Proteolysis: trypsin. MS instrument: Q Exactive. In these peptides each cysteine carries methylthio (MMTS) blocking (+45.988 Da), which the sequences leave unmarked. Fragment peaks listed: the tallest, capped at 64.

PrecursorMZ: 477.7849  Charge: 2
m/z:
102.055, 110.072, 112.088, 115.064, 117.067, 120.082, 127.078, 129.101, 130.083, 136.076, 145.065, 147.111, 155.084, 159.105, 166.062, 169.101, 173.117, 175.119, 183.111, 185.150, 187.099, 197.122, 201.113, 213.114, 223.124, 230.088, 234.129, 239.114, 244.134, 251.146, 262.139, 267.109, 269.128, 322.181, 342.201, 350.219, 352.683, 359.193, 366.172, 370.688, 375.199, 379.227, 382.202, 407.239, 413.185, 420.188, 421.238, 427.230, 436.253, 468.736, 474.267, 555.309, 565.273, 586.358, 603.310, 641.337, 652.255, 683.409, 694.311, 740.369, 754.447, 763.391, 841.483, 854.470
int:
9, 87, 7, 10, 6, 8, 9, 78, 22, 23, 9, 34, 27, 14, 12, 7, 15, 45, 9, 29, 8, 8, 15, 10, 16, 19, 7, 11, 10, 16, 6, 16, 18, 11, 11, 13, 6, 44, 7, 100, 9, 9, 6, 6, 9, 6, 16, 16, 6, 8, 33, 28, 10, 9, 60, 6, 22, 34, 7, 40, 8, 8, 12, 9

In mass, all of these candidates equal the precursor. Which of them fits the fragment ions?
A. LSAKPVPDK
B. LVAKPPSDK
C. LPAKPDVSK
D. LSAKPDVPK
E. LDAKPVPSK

A
Compare the matched b and y ions: 8 for A, 4 for B, 3 for C, 6 for D and 3 for E.

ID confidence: 99%
Peaks accounted for: 129.101: y1-H2O; 359.193: y3; 147.111: y1; 683.409: y6; 555.309: y5; 421.238: y8++; 841.483: y8; 183.111: b2-H2O; 754.447: y7; 262.139: y2